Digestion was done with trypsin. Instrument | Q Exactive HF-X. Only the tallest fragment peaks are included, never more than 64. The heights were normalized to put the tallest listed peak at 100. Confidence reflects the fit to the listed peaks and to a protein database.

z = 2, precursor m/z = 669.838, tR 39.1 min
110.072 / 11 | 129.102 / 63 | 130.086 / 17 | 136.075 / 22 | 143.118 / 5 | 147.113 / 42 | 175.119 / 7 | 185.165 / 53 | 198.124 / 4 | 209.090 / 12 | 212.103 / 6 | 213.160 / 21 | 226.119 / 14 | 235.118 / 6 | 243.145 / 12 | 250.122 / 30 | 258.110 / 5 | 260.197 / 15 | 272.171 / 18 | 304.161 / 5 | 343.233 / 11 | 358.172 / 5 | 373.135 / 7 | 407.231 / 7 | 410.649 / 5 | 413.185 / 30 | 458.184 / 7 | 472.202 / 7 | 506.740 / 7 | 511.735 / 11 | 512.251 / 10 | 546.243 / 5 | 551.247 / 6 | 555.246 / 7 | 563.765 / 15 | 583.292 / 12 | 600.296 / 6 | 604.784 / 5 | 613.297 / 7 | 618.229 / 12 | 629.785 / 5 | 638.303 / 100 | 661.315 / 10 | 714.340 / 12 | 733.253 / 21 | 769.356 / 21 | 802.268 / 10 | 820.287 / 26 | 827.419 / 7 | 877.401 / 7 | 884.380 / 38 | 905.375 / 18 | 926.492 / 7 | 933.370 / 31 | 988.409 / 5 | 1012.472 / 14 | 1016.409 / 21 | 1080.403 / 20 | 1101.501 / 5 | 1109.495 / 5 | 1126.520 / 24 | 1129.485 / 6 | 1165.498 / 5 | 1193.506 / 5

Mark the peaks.
m/z 129.102: y1-H2O+
m/z 130.086: y1-NH3+
m/z 136.075: immonium Y
m/z 147.113: y1+
m/z 185.165: a2+
m/z 213.160: b2+
m/z 243.145: int(NK)
m/z 250.122: y2+
m/z 258.110: int(GEA)
m/z 358.172: int(NKD)
m/z 373.135: int(DGEA)
m/z 413.185: y3+
m/z 506.740: y9++
m/z 512.251: y4+
m/z 555.246: y10-NH3++
m/z 563.765: y10++
m/z 583.292: y5+
m/z 604.784: y11-NH3++
m/z 613.297: y11++
m/z 769.356: y7+
m/z 827.419: b8+
m/z 884.380: y8+
m/z 926.492: b9+
m/z 1012.472: y9+
m/z 1109.495: y10-NH3+
m/z 1126.520: y10+

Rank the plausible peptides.
LVNKDGEAVYCK (99%)

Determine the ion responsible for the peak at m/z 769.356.
m/z 769.356, ion y7+, the last 7 residues (GEAVYCK), charge 1+.

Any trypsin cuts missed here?
missed=1; after K4.

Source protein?
Catalase (cat, A0A0M7B663), residues 9 to 20 (shared; other genes: 5).

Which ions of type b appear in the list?
b2, b8 and b9.